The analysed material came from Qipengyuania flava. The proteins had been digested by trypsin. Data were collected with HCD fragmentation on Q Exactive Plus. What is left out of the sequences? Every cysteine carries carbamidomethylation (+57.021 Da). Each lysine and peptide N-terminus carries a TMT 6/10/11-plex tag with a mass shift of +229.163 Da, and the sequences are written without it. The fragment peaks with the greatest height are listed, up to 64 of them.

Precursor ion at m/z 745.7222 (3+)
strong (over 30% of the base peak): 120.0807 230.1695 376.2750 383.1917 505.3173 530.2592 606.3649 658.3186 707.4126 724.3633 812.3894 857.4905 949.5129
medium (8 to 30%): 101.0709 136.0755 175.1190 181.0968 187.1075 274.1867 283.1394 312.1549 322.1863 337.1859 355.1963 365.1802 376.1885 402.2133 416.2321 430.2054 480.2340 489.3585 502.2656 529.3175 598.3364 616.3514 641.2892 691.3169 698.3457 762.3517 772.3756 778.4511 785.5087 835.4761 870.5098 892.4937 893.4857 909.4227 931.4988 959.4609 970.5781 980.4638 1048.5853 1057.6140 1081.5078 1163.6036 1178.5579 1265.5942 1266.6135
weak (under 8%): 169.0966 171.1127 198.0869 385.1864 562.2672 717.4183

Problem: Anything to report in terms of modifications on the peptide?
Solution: The answer is no.

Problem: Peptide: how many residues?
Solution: It has 18 residues.

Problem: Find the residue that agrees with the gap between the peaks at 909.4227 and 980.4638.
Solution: A gap of 71.0411 fits alanine (A), residue mass 71.0371.

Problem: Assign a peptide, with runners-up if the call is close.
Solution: GELSQLLSPTAFAEMQQR (prob. 0.99)

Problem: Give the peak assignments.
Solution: 101.0709 -> immonium Q, 120.0807 -> immonium F, 175.1190 -> y1, 230.1695 -> tag ion, 416.2321 -> b2, 529.3175 -> b3, 562.2672 -> y4, 598.3364 -> b4-H2O, 616.3514 -> b4, 691.3169 -> y5, 762.3517 -> y6, 857.4905 -> b6, 909.4227 -> y7, 970.5781 -> b7, 980.4638 -> y8, 1057.6140 -> b8, 1081.5078 -> y9, 1178.5579 -> y10, 1265.5942 -> y11